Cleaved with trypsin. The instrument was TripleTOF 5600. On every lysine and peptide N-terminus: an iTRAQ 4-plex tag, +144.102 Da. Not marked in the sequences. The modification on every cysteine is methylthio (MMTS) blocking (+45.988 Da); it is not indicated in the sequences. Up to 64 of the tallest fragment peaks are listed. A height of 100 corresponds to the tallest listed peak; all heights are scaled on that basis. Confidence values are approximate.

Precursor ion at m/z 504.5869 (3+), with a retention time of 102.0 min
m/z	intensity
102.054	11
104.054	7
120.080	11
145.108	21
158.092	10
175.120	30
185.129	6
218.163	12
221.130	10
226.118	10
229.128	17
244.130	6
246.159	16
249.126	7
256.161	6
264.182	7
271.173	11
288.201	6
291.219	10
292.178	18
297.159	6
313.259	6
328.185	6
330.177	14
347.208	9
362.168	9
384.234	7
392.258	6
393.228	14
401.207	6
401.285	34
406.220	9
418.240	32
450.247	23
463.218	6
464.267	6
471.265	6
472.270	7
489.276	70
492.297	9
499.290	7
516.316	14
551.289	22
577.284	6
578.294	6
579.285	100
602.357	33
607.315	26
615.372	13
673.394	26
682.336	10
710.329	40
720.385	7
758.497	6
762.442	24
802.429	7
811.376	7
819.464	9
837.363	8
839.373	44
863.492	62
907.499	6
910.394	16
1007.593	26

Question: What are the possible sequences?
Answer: FTGEMEALAATAR (0.99)

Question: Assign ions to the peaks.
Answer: E immonium at 102.054; M immonium at 104.054; F immonium at 120.080; whole tag at 145.108; y1-17 at 158.092; y1 at 175.120; int. AL at 185.129; int. AAT-18 at 226.118; y2-17 at 229.128; int. AAT at 244.130; y2 at 246.159; a1 at 264.182; b1 at 292.178; y3-17 at 330.177; y3 at 347.208; b2 at 393.228; y4-17 at 401.207; y4 at 418.240; b3 at 450.247; y5-18 at 471.265; y5 at 489.276; b4 at 579.285; y6 at 602.357; y7 at 673.394; a5 at 682.336; b5 at 710.329; y8 at 802.429; a6 at 811.376; b6 at 839.373; b7 at 910.394

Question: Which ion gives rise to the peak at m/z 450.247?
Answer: The m/z 450.247 peak is b3, meaning the first 3 residues (FTG), charge 1+.

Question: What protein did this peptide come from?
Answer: 4a-hydroxytetrahydrobiopterin dehydratase (DN052_07780, A0A2W1K303), residues 79 to 91.